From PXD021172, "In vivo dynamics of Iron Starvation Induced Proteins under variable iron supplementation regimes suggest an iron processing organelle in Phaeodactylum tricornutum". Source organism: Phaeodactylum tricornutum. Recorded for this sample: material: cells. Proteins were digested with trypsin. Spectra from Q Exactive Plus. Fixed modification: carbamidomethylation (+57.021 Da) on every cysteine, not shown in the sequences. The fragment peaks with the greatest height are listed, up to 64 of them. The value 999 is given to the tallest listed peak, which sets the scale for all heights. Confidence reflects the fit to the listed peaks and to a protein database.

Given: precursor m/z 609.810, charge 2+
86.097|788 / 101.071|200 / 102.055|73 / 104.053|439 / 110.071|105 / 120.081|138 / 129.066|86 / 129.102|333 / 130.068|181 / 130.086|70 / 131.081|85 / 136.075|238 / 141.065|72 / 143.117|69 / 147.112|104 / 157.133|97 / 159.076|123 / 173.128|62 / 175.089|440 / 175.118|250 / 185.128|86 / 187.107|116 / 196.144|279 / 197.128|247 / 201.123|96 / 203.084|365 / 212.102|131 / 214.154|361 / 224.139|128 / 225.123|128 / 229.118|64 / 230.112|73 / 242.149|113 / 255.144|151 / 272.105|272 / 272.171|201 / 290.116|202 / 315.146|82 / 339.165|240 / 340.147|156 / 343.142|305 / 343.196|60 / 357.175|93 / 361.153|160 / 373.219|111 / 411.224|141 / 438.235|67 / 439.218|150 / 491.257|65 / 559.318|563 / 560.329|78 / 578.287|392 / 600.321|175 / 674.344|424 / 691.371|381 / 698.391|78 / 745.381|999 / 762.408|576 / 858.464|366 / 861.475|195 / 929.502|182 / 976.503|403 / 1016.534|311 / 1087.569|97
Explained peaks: 175.118 is y1 +R | 272.171 is y2 +P | 373.219 is y3 +T | 559.318 is y5 +SV | 674.344 is y6 +D | 745.381 is y7 +A | 858.464 is y8 +I | 929.502 is y9 +A | 1016.534 is y10 +S | 1087.569 is y11 +A | 203.084 is b2 +MA | 290.116 is b3 +S | 361.153 is b4 +A | 255.144 is y2-17 | 272.105 is b3-18 | 343.142 is b4-18 | 175.089 is a2 | 131.081 is int(AS-28) | 141.065 is int(AS-18) | 157.133 is int(AI-28) | 159.076 is int(AS) | 173.128 is int(VT-28) | 185.128 is int(AI) | 187.107 is int(SV) | 201.123 is int(VT) | 212.102 is int(ASA-18) | 230.112 is int(ASA) | 343.196 is int(ASAI) | 86.097 is L/I immonium | 104.053 is M immonium
Sequence: MASAIADSVTPR
Confidence in the match: very strong
Modifications: none; Molecular formula: C50H87N15O18S; Monoisotopic mass: 1217.6074 Da; Explained intensity: 55%; From protein: Chalcone isomerase domain-containing protein (PTTT1_LOCUS25054, A0A8J9TMZ6); Observed mass: 1217.605 Da